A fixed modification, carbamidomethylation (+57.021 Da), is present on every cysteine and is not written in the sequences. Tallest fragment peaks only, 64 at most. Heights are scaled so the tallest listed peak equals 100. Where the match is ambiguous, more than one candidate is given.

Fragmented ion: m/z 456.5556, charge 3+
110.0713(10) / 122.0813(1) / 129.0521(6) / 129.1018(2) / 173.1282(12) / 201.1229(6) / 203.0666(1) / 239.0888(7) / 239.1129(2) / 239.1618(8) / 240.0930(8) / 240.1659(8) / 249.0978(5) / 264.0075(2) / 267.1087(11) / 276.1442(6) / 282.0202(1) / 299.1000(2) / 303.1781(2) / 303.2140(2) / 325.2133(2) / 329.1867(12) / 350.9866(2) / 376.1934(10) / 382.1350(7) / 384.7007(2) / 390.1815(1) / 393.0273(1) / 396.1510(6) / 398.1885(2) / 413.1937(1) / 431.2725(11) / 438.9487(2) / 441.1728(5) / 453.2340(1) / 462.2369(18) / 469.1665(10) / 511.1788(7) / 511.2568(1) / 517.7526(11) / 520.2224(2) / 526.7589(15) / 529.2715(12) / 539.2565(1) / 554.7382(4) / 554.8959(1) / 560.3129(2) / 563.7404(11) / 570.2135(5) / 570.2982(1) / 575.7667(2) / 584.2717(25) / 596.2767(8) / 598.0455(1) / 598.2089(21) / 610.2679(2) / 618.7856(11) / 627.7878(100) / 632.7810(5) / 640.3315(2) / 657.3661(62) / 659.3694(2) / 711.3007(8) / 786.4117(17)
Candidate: LSDEHEPEQRK, very strong
Chemical formula: C56H90N18O22
Protein: Lariat debranching enzyme (DBR1, Q9UK59)
Location: 513-523
Protein's organism: Homo sapiens
Neutral mass: 1366.645 Da
Order taken from the database: R10-K11
What each peak is: 110.0713 -> Imm-H, 129.1018 -> y1-18, 173.1282 -> a2, 201.1229 -> b2, 203.0666 -> int. SD, 239.1129 -> int. EH-28, 249.0978 -> int. EH-18, 267.1087 -> int. EH, 303.2140 -> y2, 329.1867 -> y5^2, 382.1350 -> int. DEH, 384.7007 -> y6-18^2, 396.1510 -> int. EHE, 431.2725 -> y3, 453.2340 -> y7-18^2, 462.2369 -> y7^2, 469.1665 -> int. SDEH, 511.1788 -> int. DEHE, 517.7526 -> y8-18^2, 526.7589 -> y8^2, 560.3129 -> y4, 584.2717 -> y9^2, 618.7856 -> y10-18^2, 627.7878 -> y10^2, 657.3661 -> y5, 786.4117 -> y6

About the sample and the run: The biological material was derived from Homo sapiens. The peptides result from digestion with trypsin. Fragmentation was carried out by HCD.